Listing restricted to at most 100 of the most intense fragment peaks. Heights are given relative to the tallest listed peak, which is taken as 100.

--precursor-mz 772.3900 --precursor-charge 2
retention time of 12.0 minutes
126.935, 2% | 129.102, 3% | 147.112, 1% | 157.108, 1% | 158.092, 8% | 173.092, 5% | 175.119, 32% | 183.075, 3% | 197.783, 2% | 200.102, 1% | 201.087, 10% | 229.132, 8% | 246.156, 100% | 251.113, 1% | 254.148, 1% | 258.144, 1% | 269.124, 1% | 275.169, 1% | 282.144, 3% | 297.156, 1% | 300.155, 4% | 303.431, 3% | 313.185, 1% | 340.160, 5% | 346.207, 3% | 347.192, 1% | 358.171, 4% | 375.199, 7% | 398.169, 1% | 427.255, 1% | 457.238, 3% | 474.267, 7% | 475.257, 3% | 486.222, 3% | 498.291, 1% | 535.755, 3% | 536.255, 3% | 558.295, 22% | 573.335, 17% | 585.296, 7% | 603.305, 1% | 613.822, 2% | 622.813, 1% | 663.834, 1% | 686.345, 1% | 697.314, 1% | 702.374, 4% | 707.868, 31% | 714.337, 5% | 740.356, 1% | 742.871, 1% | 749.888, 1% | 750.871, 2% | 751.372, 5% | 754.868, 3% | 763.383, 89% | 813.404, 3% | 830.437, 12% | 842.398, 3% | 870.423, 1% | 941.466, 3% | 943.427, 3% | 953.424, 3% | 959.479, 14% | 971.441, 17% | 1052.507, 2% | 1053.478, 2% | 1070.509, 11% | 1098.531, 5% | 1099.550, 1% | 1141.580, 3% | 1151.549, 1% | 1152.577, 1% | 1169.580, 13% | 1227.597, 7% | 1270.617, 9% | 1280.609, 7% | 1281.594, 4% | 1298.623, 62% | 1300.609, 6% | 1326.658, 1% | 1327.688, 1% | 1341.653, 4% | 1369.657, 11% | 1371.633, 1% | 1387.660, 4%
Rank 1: EAVEREQEVVEAR
Assignment confidence: 0.99
Close rivals: none
Modified residues: none; Formula: C63H106N20O25; Calculated mass: 1542.7638 Da; Intensity explained: 87%; Backbone bonds with an ion: 12 of 12; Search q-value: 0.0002
Peak labels: 157.108 y1-H2O+, 158.092 y1-NH3+, 173.092 a2+, 175.119 y1+, 183.075 b2-H2O+, 201.087 b2+, 229.132 y2-NH3+, 246.156 y2+, 282.144 b3-H2O+, 300.155 b3+, 358.171 y3-NH3+, 375.199 y3+, 457.238 y4-NH3+, 474.267 y4+, 486.222 b8++, 535.755 b9++, 536.255 b9++ M+1, 558.295 y9++, 573.335 y5+, 585.296 b5+, 622.813 y10++, 663.834 y11-NH3++, 686.345 a6+, 697.314 b6-NH3+, 702.374 y6+, 707.868 y12++, 714.337 b6+, 763.383 prec-H2O++, 813.404 y7-NH3+, 830.437 y7+, 842.398 b7+, 941.466 y8-H2O+, 953.424 b8-H2O+, 959.479 y8+, 971.441 b8+, 1052.507 b9-H2O+, 1053.478 b9-NH3+, 1070.509 b9+, 1141.580 a10+, 1169.580 b10+, 1227.597 y10-NH3+, 1270.617 a11+, 1280.609 b11-H2O+, 1281.594 b11-NH3+, 1298.623 b11+, 1326.658 y11-NH3+, 1369.657 b12+

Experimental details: Enzyme: trypsin. The spectra were recorded with HCD fragmentation.